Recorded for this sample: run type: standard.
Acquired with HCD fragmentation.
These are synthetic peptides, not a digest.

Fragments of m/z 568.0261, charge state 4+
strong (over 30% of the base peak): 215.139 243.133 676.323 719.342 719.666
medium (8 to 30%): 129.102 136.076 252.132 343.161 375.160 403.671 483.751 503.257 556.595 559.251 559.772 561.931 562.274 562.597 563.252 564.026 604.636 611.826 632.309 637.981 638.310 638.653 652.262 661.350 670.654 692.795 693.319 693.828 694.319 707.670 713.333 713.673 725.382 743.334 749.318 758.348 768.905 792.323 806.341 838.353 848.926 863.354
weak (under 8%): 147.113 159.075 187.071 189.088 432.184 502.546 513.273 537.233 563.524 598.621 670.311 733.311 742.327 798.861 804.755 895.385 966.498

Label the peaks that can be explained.
966.498: y8; 483.751: y8^2; 611.826: y10^2 +QK; 661.350: y11^2 +V; 725.382: y12^2 +Q; 768.905: y13^2 +S; 848.926: y14^2 +C(+57.02); 637.981: y16^3 +TN; 676.323: y17^3 +D; 719.342: y18^3 +E; 243.133: b2 +LE; 215.139: a2; 563.524: prec-18^4; 638.310: y16^3 13C

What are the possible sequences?
LEDTNC(+57.02)SQVQKPPTHKAC(+57.02)R (prob. 99%)

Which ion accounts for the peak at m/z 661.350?
Ion y11^2 is the peak at m/z 661.350: the last 11 residues (VQKPPTHKACR), charge 2+.

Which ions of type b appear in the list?
b2.

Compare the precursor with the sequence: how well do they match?
With a calculated m/z of 568.0258, the error comes to +0.6 ppm.

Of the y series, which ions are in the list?
y8, y10, y11, y12, y13, y14, y16, y17 and y18.